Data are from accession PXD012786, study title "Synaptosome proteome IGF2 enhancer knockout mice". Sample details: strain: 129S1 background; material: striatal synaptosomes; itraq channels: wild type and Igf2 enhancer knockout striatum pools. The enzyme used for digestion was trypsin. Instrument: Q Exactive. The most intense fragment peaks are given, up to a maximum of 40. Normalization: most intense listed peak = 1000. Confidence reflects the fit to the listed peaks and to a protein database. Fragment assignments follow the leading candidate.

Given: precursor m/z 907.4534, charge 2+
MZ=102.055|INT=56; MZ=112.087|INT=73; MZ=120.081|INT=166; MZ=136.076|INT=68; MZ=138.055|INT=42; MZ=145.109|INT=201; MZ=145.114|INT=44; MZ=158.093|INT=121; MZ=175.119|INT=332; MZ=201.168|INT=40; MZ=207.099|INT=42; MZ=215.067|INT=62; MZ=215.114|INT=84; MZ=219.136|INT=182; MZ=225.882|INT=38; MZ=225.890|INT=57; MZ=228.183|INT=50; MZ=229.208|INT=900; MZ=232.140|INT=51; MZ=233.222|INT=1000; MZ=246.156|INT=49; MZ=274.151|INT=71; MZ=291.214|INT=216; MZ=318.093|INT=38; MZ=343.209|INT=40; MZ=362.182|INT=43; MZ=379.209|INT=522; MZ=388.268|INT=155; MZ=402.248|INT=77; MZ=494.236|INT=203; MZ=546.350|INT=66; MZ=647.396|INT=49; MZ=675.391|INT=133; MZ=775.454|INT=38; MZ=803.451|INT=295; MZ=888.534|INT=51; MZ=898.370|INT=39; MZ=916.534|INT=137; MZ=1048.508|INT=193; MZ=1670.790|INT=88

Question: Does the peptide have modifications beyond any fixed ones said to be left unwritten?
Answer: Yes, the peptide is modified: an iTRAQ 4-plex tag on the N-terminus and an iTRAQ 4-plex tag on K2.

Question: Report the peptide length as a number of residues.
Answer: Residue count: 13.

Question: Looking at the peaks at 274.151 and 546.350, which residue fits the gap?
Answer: The separation is 272.199, consistent with lysine (K) with an iTRAQ 4-plex tag at residue mass 272.197.

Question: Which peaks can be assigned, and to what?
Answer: 102.055: imm(E) | 112.087: imm(R-NH3) | 120.081: imm(F) | 145.109: whole tag | 158.093: y1-NH3 | 175.119: y1 | 215.114: y2-NH3 | 232.140: y2 | 246.156: a1 | 274.151: b1 | 318.093: internal-SDD | 362.182: y3-NH3 | 379.209: y3 | 494.236: y4 | 546.350: b2 | 647.396: a3 | 675.391: b3 | 775.454: a4 | 803.451: b4 | 888.534: a5 | 898.370: y8 | 916.534: b5

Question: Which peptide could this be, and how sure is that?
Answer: [iTRAQ4plex]-EK[iTRAQ4plex]EQLMASDDFGR
Confidence in the match: 99%

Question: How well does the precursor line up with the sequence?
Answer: Expected m/z 907.4533; deviation +0.1 ppm.

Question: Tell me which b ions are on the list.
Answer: b1, b2, b3, b4 and b5.